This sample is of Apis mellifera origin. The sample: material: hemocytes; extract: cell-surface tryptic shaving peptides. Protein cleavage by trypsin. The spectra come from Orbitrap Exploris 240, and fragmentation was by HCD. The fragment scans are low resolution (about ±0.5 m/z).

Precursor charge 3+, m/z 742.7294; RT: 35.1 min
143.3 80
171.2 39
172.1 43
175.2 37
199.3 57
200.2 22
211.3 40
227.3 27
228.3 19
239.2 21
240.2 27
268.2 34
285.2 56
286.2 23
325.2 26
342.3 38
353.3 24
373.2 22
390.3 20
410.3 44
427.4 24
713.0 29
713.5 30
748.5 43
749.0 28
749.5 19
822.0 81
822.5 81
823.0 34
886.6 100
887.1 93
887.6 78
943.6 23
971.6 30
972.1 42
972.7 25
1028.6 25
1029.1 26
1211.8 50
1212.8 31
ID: GLNGLEFAGRPQNLQLQSQR
Match confidence: 0.99
Not ruled out: nothing close
Formula: C95H156N32O30
Theoretical neutral mass: 2225.1665 Da
Mass error: -0.1 ppm
Intensity explained: 48%
Cleavages seen: 10 of 19
Protein match: Hexamerin 110 (Hex110, A0A7M6UMR7)
Location: 317-336
Observed mass: 2225.166 Da
Residues whose order the peaks leave open: G1-L2, G9-R10, P11-Q17, S18-Q19
Fragment annotation:
- y1, 175.2
- y3, 390.3
- y10, 1211.8
- y12++, 713.0
- y13++, 748.5
- y14++, 822.0
- y15++, 886.6
- y17++, 971.6
- y18++, 1028.6
- b2, 171.2
- b3, 285.2
- b4, 342.3
- y3-NH3, 373.2
- b3-NH3, 268.2
- b4-NH3, 325.2
- a2, 143.3
- a5, 427.4
- y10 13C, 1212.8